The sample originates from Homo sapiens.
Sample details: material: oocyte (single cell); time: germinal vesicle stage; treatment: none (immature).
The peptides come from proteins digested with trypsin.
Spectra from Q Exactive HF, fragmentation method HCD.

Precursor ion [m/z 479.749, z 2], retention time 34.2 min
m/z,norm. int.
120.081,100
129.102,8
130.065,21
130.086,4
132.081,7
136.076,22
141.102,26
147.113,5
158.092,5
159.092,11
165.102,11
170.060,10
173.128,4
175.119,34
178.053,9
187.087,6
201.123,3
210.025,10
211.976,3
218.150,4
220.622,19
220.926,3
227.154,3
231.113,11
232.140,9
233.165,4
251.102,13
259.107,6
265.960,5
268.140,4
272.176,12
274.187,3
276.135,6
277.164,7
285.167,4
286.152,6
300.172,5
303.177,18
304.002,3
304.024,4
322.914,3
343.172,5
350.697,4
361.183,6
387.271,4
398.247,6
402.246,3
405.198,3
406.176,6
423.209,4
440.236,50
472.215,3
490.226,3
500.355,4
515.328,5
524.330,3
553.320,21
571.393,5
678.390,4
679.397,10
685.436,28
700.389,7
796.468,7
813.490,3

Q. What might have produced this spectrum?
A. [Gln->pyro-Glu]-QFFLHQR
Conf.: firm, 99%

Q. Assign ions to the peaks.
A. 120.081 imm F, 440.236 y_3, 175.119 y_1, 553.320 y_4, 303.177 y_2, 231.113 a_2, 700.389 y_5, 277.164 y_4++, 259.107 b_2, 286.152 y_2-NH3, 406.176 b_3, 158.092 y_1-NH3, 423.209 y_3-NH3, 350.697 y_5++, 285.167 y_2-H2O

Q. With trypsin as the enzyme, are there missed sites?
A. No missed cleavages.

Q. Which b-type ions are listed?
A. b2 and b3.